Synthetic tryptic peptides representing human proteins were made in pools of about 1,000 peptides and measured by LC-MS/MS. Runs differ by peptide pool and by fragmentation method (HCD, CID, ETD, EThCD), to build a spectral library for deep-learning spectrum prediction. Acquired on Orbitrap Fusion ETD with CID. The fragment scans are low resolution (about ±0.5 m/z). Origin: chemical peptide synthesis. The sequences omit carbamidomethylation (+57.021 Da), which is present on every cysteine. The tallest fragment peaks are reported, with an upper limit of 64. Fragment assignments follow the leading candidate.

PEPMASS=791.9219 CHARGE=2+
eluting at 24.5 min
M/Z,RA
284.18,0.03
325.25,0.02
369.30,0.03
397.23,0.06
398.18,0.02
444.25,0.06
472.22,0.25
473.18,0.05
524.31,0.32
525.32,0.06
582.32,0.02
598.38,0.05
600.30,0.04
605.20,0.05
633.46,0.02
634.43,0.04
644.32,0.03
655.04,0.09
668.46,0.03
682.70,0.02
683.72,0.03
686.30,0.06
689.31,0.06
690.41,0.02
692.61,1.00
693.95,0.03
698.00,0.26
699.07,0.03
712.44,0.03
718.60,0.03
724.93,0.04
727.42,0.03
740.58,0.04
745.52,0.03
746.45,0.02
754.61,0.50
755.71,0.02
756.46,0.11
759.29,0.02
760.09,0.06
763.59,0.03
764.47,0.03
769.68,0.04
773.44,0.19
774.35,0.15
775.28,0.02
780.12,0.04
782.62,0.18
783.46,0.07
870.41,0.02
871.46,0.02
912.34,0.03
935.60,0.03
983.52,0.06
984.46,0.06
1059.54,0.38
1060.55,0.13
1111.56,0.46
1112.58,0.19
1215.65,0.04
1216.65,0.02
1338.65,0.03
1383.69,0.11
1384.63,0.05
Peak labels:
- 472.22: y5
- 473.18: y5 isotope
- 524.31: b5
- 525.32: b5 isotope
- 582.32: y6-H2O
- 600.30: y6
- 692.61: y14++
- 698.00: b14++
- 754.61: b15++
- 756.46: y15++
- 782.62: prec-H2O++
- 912.34: b9
- 983.52: b10
- 1059.54: y11
- 1060.55: y11 isotope
- 1111.56: b11
- 1112.58: b11 isotope
- 1215.65: y12
- 1216.65: y12 isotope
- 1383.69: y14
- 1384.63: y14 isotope
Possible identities:
1. AQPARPPPPAQPGEIG, probability 99%
Modified residues: none | Theoretical neutral mass: 1581.8263 Da | Precursor mass error: +1.8 ppm | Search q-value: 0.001 | Measured neutral mass: 1581.829 Da